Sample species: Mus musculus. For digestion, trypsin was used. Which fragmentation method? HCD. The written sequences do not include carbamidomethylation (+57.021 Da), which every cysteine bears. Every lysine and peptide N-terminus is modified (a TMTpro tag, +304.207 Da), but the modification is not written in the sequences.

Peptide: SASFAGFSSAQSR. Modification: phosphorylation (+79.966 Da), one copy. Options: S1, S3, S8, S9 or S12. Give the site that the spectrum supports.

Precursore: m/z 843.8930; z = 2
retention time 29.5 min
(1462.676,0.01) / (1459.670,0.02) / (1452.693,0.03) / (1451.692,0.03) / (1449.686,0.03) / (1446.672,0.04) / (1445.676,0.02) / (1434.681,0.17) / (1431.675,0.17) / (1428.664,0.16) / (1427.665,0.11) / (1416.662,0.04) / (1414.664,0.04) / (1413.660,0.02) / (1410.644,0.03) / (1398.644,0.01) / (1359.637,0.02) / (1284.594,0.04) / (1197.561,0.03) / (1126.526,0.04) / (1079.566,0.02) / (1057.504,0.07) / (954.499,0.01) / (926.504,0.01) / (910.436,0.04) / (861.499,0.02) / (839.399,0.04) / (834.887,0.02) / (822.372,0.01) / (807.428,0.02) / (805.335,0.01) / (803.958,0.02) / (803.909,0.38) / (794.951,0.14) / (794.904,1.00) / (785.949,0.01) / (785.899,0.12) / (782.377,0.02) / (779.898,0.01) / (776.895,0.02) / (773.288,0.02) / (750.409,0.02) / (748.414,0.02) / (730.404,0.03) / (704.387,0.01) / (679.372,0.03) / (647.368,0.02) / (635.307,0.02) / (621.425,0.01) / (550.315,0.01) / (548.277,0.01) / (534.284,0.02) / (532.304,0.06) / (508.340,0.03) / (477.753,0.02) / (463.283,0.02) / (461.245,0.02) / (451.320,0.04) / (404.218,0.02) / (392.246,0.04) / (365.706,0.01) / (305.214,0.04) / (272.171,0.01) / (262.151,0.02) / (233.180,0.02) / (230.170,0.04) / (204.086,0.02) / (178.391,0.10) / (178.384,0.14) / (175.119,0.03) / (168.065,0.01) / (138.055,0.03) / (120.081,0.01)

The modification resides on S3; written in full, SAS[+79.9663]FAGFSSAQSR. S3, not S1, is consistent with b1 at 392.246 and b2 at 463.283. Looking at y8 at 839.399, y9 at 910.436 and y10 at 1057.504, the match is with S3, not with S8. Take y8 at 839.399, y9 at 910.436 and y10 at 1057.504: this evidence fits S3 and not S9.

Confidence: very high, 99%
Peak assignments:
- immonium F, 120.081
- y1, 175.119
- y2, 262.151
- cleaved tag, 305.214
- b1, 392.246
- y4, 461.245
- b2, 463.283
- b3-H3PO4, 532.304
- y5, 548.277
- y6, 635.307
- b4-H3PO4, 679.372
- b5-H3PO4, 750.409
- y7, 782.377
- p-H3PO4²⁺, 794.904
- b6-H3PO4, 807.428
- y8-NH3, 822.372
- p-H2O²⁺, 834.887
- y8, 839.399
- y9, 910.436
- b7-H3PO4, 954.499
- y10, 1057.504
- y11-H3PO4, 1126.526
- y12-H3PO4, 1197.561